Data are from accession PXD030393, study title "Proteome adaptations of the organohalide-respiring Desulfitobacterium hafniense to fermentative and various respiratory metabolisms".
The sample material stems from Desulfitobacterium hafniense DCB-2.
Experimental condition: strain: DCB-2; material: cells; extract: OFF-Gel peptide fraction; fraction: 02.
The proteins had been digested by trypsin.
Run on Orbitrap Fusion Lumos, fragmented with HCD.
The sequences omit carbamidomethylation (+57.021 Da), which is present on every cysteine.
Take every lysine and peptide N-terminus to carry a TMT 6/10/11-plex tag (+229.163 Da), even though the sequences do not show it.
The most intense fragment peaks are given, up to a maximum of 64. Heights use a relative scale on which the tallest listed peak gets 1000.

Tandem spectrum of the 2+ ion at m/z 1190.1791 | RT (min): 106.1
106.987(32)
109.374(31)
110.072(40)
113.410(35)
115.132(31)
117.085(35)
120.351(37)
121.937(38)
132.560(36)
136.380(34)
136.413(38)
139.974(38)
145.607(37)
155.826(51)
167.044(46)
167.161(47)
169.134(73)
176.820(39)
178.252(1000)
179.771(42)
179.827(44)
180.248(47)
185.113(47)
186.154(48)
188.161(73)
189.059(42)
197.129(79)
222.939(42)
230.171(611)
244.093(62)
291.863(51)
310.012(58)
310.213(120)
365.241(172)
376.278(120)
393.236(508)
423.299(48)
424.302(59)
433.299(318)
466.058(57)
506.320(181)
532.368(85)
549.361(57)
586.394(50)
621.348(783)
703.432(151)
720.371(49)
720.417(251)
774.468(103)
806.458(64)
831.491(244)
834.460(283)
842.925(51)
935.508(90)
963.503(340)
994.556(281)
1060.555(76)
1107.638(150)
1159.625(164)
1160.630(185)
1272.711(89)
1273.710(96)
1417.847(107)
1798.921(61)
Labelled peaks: 376.278: y1; 433.299: y2; 532.368: y3; 703.432: y5; 774.468: y6; 831.491: y7; 994.556: y8; 1107.638: y9; 393.236: b1; 506.320: b2; 621.348: b3; 720.417: b4; 834.460: b5; 963.503: b6; 1060.555: b7; 1159.625: b8; 1272.711: b9; 365.241: a1; 935.508: a6; 169.134: PV-28 internal; 197.129: PV internal; 244.093: NE internal; 310.213: PVI internal; 423.299: PVII internal; 230.171: intact tag; 1160.630: b8 M+1; 1273.710: b9 M+1
Candidates:
1. YIDVNEPVIIYGAGNVGK | secure, 99%
Formula: C104[13C]8H177N23[15N]2O31; Precursor error: +7.8 ppm; Share of listed intensity explained: 68%; Bonds covered: 16 of 17; Protein match: Methyltransferase FkbM family (Dhaf_4179, B8FTU5); Residues: 27-44; Measured neutral mass: 2378.344 Da